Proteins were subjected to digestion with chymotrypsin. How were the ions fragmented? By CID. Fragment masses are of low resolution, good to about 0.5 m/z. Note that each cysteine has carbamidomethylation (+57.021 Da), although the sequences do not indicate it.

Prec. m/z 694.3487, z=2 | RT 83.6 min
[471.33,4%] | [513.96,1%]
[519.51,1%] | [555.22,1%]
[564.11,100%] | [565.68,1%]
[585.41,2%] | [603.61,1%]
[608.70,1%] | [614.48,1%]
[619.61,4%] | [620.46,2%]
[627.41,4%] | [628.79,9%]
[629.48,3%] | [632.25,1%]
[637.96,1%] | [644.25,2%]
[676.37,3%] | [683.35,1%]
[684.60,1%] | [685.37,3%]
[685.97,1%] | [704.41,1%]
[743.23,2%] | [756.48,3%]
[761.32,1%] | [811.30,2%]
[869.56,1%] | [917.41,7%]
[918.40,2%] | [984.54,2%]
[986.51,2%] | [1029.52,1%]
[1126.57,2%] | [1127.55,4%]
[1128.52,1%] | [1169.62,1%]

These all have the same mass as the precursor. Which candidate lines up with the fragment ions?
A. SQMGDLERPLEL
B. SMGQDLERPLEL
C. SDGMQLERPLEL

B, i.e. SMGQDLERPLEL.

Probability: 0.99
Explained peaks:
471.33	y4
564.11	b10++
627.41	y5
628.79	b11++
685.37	prec-H2O++
756.48	y6
917.41	b8
918.40	b8 isotope
984.54	y8
1127.55	b10
1128.52	b10 isotope